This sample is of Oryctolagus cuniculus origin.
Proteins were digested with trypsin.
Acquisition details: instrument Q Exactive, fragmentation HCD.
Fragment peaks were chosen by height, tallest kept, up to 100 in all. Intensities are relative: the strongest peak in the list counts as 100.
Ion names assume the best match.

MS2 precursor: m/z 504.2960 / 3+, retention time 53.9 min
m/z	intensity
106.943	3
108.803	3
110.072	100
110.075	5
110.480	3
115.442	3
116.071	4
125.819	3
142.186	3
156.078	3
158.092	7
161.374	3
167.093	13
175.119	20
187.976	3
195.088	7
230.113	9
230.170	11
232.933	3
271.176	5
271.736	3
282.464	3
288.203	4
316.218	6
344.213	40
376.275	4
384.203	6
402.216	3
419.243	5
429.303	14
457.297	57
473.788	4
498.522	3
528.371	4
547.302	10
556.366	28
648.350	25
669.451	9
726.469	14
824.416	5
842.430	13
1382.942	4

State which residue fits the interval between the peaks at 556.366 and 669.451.
The step is 113.085; leucine or isoleucine (L/I) has residue mass 113.084 and matches it.

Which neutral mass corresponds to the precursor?
Evaluating 3 × (m/z − 1.00728) gives 1509.866 Da.

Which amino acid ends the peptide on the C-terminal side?
R, that is, arginine.

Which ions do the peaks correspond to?
110.072 (immonium H) | 158.092 (y1-NH3+) | 167.093 (internal GH-CO) | 175.119 (y1+) | 195.088 (internal GH) | 230.113 (internal TQ) | 230.170 (intact tag) | 271.176 (y2-NH3+) | 288.203 (y2+) | 316.218 (a1+) | 344.213 (b1+) | 384.203 (y6-H2O++) | 402.216 (y3-NH3+) | 419.243 (y3+) | 429.303 (a2+) | 457.297 (b2+) | 473.788 (b7-H2O++) | 528.371 (a3+) | 547.302 (y4+) | 556.366 (b3+) | 648.350 (y5+) | 669.451 (b4+) | 726.469 (b5+) | 824.416 (y7-H2O+) | 842.430 (y7+)

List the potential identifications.
(+229.16)-NLVIGHTQMLR 99%